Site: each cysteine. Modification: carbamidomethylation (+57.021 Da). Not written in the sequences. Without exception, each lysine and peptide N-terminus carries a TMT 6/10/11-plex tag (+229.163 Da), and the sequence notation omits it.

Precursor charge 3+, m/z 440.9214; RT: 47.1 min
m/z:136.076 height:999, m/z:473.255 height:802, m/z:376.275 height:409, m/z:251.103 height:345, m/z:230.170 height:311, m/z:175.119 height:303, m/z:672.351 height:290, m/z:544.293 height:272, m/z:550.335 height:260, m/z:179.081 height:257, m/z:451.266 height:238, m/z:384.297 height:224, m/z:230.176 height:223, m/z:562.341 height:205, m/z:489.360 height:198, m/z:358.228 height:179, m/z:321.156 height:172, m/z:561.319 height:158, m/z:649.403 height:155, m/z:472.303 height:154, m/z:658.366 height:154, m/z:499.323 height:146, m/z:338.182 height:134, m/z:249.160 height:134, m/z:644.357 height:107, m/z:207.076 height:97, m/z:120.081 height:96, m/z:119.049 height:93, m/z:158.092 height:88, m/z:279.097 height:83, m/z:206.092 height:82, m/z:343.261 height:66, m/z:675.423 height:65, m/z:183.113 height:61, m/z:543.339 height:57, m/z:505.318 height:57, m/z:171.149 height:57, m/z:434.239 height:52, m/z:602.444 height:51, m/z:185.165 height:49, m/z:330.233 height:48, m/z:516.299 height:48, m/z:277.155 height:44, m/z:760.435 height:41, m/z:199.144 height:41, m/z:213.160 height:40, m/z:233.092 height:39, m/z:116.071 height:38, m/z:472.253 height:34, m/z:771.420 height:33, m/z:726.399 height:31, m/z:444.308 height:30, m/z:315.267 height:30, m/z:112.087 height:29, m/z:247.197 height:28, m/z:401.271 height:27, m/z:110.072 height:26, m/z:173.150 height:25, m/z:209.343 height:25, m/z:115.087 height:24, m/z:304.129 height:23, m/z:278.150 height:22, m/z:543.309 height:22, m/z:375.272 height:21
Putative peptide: QDAQVVLYR [secure]
Modifications: only the fixed ones | Elemental formula: C56[13C]4H98N15[15N]O17 | Calculated mass: 1319.7400 Da | Share of listed intensity explained: 57% | From protein: DNA-dependent protein kinase catalytic subunit (PRKDC, P78527) | Location: 2765-2773
Assignments: immonium R-NH3 112.087, immonium Y 136.076, y1-NH3 158.092, internal VV-CO 171.149, y1 175.119, internal VL-CO 185.165, internal VV 199.144, internal VL 213.160, whole tag 230.170, internal LY-CO 249.160, internal LY 277.155, y2-NH3 321.156, a1 330.233, y2 338.182, b1 358.228, y3-NH3 434.239, y3 451.266, b2 473.255, a3 516.299, b3 544.293, y4 550.335, a4 644.357, y5 649.403, b4 672.351, y6-NH3 760.435, b5 771.420

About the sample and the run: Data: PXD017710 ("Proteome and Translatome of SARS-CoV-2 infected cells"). In terms of species, the sample is from Homo sapiens. Experimental condition: run type: fraction series; material: cells; fraction: 2. The enzyme used for digestion was trypsin. Mass spectrometer: Q Exactive HF. Fragmentation method: HCD.